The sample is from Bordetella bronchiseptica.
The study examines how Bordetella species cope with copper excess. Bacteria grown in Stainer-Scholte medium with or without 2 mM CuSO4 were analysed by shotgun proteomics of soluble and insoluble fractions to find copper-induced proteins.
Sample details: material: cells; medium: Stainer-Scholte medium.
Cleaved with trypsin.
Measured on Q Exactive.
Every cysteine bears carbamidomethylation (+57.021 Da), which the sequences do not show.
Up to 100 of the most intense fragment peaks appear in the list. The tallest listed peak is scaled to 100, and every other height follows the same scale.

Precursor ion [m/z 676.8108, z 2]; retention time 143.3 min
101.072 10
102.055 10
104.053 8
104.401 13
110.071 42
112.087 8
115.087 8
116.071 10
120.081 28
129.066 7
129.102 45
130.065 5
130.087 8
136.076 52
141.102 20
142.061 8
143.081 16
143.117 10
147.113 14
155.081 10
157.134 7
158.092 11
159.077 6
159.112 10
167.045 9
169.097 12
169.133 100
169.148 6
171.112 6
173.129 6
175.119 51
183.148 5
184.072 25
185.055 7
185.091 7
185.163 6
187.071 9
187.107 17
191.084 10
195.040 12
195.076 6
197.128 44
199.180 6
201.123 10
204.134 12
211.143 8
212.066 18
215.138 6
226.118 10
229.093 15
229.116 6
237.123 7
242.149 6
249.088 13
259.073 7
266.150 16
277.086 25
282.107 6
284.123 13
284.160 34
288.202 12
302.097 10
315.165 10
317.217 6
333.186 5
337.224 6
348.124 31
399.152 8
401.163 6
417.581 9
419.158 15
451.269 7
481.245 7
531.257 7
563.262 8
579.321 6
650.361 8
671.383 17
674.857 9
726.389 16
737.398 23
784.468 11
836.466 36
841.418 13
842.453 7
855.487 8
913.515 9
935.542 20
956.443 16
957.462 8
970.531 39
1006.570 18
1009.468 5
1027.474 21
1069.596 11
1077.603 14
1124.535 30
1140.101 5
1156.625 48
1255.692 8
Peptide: NNPADDFQYLR
Probability correct: 90%
Other candidates: n/a
Formula: C59H85N17O20; Precursor error: -6.4 ppm; Backbone bonds with an ion: 9 of 10; From protein: ResB-like protein (L490_4919, A0ABR4RF31); Location: 455-465; Protein's organism: Bordetella bronchiseptica; Order not fixed by the main ion series: none
Peak assignments:
y1	175.119
y2	288.202
y3	451.269
y4	579.321
y5	726.389
y6	841.418
y7	956.443
y8	1027.474
y9	1124.535
b2	229.093
y1-NH3	158.092
y8-H2O	1009.468
b2-NH3	212.066
int PAD	284.123
int ADD	302.097
int PADD	399.152
immonium Q	101.072
immonium R-NH3	112.087
immonium F	120.081
immonium Y	136.076
Probable co-eluting peptide: M[Oxidation]EAAVVSGIAFSR/2 at m/z 677.34, with b2 277.086, b3 348.124, b4 419.158, y6 650.361, y8 836.466, y10 1006.570, y11 1077.603